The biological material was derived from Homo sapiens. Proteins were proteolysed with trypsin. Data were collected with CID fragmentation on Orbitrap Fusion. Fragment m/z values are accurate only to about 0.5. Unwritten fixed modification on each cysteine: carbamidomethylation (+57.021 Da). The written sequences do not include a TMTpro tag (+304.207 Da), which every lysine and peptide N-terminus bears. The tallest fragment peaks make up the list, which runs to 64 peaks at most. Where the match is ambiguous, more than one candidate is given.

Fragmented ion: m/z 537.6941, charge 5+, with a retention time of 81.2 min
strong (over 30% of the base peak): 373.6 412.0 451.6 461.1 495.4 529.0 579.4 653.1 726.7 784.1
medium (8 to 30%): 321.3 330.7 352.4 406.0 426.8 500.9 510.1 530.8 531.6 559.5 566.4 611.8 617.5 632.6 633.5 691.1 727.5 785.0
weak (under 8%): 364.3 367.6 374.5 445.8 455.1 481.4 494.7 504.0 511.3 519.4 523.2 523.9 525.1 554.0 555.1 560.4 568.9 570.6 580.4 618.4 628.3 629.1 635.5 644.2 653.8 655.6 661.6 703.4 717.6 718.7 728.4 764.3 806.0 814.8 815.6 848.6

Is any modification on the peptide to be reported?
Modifications to report: none.

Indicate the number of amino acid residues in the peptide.
14 residues long.

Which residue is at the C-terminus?
Lysine, written K.

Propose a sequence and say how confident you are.
1) KDHEDFFTPQQHDK	99%

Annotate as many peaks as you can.
ion	m/z
y6(2+)	529.0
b3(2+)	495.4
y1	451.6
y8(2+)	653.1
y10(2+)	784.1
y7(2+)	579.4
y9(2+)	726.7
b2(2+)	426.8
y3(2+)	352.4
b7(3+)	510.1
b5(2+)	617.5
b6(2+)	691.1
y2	566.4
y12(3+)	611.8
y3	703.4
y11(2+)	848.6

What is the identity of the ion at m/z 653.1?
m/z 653.1 represents y8(2+), namely the last 8 residues (FTPQQHDK), charge 2+.

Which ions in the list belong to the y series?
y1, y2, y3, y6, y7, y8, y9, y10, y11 and y12.

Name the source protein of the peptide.
Protocadherin-7 (PCDH7, O60245), residues 917 to 930.